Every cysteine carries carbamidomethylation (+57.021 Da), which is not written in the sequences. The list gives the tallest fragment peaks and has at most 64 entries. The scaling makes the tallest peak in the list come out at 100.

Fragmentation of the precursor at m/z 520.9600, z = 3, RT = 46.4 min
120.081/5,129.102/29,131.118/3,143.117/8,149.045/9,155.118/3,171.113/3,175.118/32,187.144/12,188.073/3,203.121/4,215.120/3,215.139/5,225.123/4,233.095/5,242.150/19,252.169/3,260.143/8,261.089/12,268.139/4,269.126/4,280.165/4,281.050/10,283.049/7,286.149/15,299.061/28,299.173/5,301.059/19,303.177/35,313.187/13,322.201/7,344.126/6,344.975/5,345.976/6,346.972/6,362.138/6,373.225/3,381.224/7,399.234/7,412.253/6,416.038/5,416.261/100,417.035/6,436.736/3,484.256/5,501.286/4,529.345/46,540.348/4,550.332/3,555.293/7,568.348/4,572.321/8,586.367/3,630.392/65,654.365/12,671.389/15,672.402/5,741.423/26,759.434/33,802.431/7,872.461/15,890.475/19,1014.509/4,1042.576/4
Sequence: MKLQAVMETLLQR (0.85) or other (0.15)
Calculated monoisotopic mass: 1559.8528 Da | Precursor error: +3.5 ppm | Explained intensity: 74% | Backbone bonds with an ion: 11 of 12 | Protein: AT-rich interactive domain-containing protein 3A (ARID3A, Q99856) | Position in protein: 1-13 | Organism: Homo sapiens | Observed mass: 1559.858 Da
Labelled peaks:
mz,ion
143.12,internal AV-CO
171.11,internal AV
175.12,y1+
187.14,internal TL-CO
215.14,internal TL
233.10,internal ME-CO
242.15,internal LQ
260.14,b2+
261.09,internal ME
286.15,y2-NH3+
299.17,internal QAV
303.18,y2+
313.19,internal LQA
344.13,internal MET-H2O
362.14,internal MET
373.23,b3+
399.23,y3-NH3+
412.25,internal LQAV
416.26,y3+
436.74,y7-H2O++
484.26,b4-NH3+
501.29,b4+
529.35,y4+
555.29,b5-NH3+
572.32,b5+
630.39,y5+
654.37,b6-NH3+
671.39,b6+
741.42,y6-H2O+
759.43,y6+
802.43,b7+
872.46,y7-H2O+
890.48,y7+
1014.51,b9-H2O+
1042.58,y9-H2O+

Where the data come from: Material from Homo sapiens was analysed. The proteins had been digested by trypsin. Fragment ions were generated by HCD.